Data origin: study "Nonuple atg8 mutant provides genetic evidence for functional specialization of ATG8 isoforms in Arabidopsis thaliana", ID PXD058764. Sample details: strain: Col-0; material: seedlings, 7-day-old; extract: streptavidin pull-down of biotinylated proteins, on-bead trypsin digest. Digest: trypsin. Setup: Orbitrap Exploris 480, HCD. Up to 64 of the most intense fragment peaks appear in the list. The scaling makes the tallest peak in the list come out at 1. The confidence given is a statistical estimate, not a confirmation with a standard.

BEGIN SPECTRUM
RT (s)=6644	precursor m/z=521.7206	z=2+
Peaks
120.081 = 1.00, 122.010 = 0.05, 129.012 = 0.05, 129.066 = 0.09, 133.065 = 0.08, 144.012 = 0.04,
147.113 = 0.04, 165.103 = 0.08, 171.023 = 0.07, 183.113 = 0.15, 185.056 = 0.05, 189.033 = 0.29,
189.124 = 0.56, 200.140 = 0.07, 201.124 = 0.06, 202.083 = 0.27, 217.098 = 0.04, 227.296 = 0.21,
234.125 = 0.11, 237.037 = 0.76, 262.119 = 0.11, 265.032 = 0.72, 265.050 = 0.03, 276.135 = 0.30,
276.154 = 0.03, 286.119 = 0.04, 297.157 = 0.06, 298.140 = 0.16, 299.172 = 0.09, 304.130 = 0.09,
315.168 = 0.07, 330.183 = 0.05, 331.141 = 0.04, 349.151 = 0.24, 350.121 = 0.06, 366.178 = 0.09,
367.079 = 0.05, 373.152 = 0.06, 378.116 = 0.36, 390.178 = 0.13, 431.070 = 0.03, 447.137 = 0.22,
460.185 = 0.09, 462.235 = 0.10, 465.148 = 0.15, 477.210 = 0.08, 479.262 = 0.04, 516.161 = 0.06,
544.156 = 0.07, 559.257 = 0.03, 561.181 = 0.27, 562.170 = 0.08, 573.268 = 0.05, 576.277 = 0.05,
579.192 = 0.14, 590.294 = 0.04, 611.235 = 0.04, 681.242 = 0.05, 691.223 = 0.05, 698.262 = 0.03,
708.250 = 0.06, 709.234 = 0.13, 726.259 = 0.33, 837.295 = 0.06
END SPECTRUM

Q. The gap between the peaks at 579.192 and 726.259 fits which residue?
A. Gap: 147.067 | Match: phenylalanine (F) | Residue mass: 147.068

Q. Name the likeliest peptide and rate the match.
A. DC(mmts)LSNFQVA
How sure: 99%

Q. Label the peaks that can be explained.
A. 120.081 (imm(F)), 237.037 (a2+), 265.032 (b2+), 189.124 (y2+), 378.116 (b3+), 726.259 (b6+), 276.135 (int(FQ)), 561.181 (b5-H2O+), 202.083 (int(SN)), 349.151 (int(SNF)), 447.137 (b4-H2O+), 183.113 (int(LS-H2O)), 465.148 (b4+), 579.192 (b5+), 390.178 (int(NFQ)), 709.234 (b6-NH3+), 262.119 (int(NF)), 234.125 (int(NF-CO)), 462.235 (int(LSNF)), 299.172 (y3-H2O+), 562.170 (b5-NH3+), 477.210 (int(SNFQ)), 315.168 (int(LSN)), 350.121 (a3+), 297.157 (int(LSN-H2O)), 837.295 (b7-NH3+), 201.124 (int(LS)), 708.250 (b6-H2O+), 331.141 (int(SNF-H2O)), 698.262 (a6+)

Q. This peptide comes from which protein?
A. Methylcrotonoyl-CoA carboxylase subunit alpha, mitochondrial (MCCA, Q42523), residues 443 to 451; number of other genes with the same peptide: 2.

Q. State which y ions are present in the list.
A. y2.